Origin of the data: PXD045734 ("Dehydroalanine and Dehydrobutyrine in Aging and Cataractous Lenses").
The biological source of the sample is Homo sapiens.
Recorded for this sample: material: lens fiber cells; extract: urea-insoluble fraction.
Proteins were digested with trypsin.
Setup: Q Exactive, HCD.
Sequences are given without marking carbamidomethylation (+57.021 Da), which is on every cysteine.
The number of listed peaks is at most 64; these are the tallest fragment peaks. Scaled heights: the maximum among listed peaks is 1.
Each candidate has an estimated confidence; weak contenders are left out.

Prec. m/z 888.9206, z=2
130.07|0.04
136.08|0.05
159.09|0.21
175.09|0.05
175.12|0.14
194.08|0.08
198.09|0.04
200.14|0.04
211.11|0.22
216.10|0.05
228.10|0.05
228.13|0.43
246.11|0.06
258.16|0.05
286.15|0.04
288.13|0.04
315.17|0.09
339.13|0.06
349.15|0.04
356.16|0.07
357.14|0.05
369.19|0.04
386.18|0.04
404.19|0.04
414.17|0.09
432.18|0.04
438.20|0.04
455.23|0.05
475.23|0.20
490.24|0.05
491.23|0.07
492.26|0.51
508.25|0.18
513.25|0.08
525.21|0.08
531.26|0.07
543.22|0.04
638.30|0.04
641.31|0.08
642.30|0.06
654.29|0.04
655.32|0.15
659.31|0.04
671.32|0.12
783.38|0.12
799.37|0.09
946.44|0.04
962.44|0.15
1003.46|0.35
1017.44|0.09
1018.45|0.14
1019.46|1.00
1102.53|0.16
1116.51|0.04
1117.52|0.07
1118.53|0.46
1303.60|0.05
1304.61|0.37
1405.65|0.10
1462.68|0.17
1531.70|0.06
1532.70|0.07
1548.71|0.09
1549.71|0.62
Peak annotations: y1 = 175.12, y4 = 508.25, y5 = 671.32, y6 = 799.37, y7 = 962.44, y8 = 1019.46, y9 = 1118.53, y10 = 1304.61, y11 = 1405.65, y12 = 1462.68, y13 = 1549.71, b2 = 228.13, b3 = 315.17, b6 = 659.31, y4-18 = 490.24, y4-17 = 491.23, y5-17 = 654.29, y13-18 = 1531.70, b2-17 = 211.11, b5-18 = 455.23, b6-18 = 641.31, a2 = 200.14, int. QS-18 = 198.09, int. QS = 216.10, int. SGT = 246.11, int. WV-28 = 258.16, int. WV = 286.15, int. TW = 288.13, int. GYQ = 349.15, immonium Y = 136.08, immonium W = 159.09, y13-18+i = 1532.70
Putative peptide: VQSGTWVGYQYP[+15.9949]GYR [leaning]
Precursor neutral mass: 1775.827 Da